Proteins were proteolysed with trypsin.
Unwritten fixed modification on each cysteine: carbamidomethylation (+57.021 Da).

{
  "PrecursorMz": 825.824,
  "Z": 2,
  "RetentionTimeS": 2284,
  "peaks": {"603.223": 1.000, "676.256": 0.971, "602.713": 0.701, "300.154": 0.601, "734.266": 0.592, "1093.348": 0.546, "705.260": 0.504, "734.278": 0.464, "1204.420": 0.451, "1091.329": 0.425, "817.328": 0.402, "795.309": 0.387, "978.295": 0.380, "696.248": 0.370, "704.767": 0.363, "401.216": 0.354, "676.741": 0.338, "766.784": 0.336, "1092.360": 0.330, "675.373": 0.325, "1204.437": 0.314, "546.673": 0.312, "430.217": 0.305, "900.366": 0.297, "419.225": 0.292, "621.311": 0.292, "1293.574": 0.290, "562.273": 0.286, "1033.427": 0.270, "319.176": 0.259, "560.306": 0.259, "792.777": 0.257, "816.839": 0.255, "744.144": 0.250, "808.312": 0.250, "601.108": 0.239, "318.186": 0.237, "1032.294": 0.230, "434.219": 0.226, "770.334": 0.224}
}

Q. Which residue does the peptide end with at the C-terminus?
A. Arginine, symbol R.

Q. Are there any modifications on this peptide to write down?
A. Yes. Modification list: phosphorylation on Y7 and phosphorylation on Y8.

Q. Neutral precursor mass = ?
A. Multiplying (m/z − 1.00728) by 2 gives a neutral mass of 1649.633 Da.

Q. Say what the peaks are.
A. y3+ +MQR (434.22); y5+ +Y[Phospho]G (734.27); y7+ +NY[Phospho] (1091.33); y8+ +I (1204.42); y8++ (602.71); b3+ +EIG (300.15); b5+ +FI (560.31); y10-NH3++ (696.25); NY[Phospho]Y[Phospho] internal (601.11)

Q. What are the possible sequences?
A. EIGFINY[Phospho]Y[Phospho]GMQR
Confidence: confident

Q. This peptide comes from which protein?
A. Pseudouridylate synthase 7 homolog (PUS7, Q96PZ0), residues 368 to 379.

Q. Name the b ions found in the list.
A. b3 and b5.